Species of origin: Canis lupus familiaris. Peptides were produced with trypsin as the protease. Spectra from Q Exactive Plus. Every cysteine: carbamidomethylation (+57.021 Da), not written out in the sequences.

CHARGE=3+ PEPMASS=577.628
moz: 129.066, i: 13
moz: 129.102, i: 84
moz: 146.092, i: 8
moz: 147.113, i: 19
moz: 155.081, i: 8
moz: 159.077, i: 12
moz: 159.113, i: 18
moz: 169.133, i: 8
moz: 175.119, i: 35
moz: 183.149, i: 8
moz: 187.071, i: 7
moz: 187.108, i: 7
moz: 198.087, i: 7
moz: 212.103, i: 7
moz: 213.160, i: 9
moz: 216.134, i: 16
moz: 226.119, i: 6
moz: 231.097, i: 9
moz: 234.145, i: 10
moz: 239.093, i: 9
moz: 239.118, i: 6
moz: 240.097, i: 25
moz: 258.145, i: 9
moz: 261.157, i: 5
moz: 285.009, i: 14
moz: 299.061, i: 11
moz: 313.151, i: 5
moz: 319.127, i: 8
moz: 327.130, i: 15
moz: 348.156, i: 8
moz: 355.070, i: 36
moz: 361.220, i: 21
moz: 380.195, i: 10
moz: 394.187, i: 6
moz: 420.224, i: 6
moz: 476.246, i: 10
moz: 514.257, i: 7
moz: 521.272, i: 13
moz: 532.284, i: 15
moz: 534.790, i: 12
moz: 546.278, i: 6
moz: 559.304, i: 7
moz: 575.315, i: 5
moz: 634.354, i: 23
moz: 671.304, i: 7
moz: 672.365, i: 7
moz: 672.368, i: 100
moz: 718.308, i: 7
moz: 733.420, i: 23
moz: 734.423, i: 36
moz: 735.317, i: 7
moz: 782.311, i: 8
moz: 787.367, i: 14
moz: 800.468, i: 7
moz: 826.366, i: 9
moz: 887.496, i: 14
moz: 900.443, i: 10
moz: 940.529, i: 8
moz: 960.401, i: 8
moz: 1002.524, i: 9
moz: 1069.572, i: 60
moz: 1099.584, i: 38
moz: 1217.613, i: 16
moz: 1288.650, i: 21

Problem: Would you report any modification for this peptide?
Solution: The answer is no.

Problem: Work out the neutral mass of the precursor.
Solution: 1729.862 Da. Working: subtract the proton mass 1.00728 from the m/z, then multiply by 3.

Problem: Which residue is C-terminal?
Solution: Residue: arginine (R).

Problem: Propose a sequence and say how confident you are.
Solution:
  QQSVAGSADSKPVDVSR [99%]

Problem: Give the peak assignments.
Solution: y6 at 672.368; y1 at 175.119; b2-NH3 at 240.097; y13 at 1288.650; y3 at 361.220; y12 at 1217.613; b3-NH3 at 327.130; y8 at 887.496; y4 at 476.246; b9-H2O at 826.366; int SVA at 258.145; y9 at 1002.524; y7 at 800.468; b5 at 514.257; y5 at 575.315

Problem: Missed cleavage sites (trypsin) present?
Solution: None were missed.

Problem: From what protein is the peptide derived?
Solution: Aminoacyl tRNA synthetase complex interacting multifunctional protein 1 (AIMP1, A0A8C0TB88), residues 147 to 163.